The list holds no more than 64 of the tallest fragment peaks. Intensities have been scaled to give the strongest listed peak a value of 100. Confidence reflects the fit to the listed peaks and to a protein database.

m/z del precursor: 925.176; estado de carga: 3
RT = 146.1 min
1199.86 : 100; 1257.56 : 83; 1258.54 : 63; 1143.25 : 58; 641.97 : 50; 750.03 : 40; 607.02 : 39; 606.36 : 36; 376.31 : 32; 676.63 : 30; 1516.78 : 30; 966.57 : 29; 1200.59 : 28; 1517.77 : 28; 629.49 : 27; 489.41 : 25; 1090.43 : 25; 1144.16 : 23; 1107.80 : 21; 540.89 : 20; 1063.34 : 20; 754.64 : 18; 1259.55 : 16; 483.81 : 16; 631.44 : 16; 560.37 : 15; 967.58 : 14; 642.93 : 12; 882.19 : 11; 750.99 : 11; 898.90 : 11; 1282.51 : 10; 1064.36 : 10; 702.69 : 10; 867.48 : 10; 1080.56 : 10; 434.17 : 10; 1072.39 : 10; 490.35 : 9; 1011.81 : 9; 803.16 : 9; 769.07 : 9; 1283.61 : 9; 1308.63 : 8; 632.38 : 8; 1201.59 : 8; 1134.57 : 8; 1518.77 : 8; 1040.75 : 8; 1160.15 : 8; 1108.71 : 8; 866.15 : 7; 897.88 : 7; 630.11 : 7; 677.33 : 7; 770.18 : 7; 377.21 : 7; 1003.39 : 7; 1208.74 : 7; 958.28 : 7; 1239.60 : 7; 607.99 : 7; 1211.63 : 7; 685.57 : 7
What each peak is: 376.31 y1 | 489.41 y2 | 560.37 y3 | 631.44 y4 | 1257.56 y9 | 629.49 y9++ | 754.64 b5 | 867.48 b6 | 966.57 b7 | 1080.56 b8 | 1211.63 b9 | 606.36 b9++ | 641.97 b10++ | 1516.78 b12 | 1072.39 b17++ | 1143.25 b19++ | 1199.86 b20++ | 1239.60 y9-H2O | 676.63 b11-H2O++ | 750.03 b12-H2O++ | 702.69 y5 or y10++ | 1107.80 b18++ or y18-H2O++ | 377.21 y1 13C | 490.35 y2 13C | 632.38 y4 13C | 967.58 b7 13C | 1258.54 y9 13C | 1517.77 b12 13C
Best candidate: [+229.1629]-SPQVILVNMASFPEC[+125.0477]TAAAIK[+229.1629], probability 99%
Modified residues: a TMT 6/10/11-plex tag on the N-terminus, N-ethylmaleimide on C15 and a TMT 6/10/11-plex tag on K21; Elemental formula: C119[13C]8H207N27[15N]2O35S2; Share of listed intensity explained: 65%; Bond coverage: 11 of 20; Precursor neutral mass: 2772.506 Da; Order not fixed by the main ion series: S1-I5, S11-F12, P13-A17

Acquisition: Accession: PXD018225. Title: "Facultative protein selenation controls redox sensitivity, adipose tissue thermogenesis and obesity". Origin (species): Mus musculus. The proteins underwent trypsin digestion. Note that the data were acquired on LTQ Orbitrap Velos with CID fragmentation. Fragment masses are of low resolution, good to about 0.5 m/z.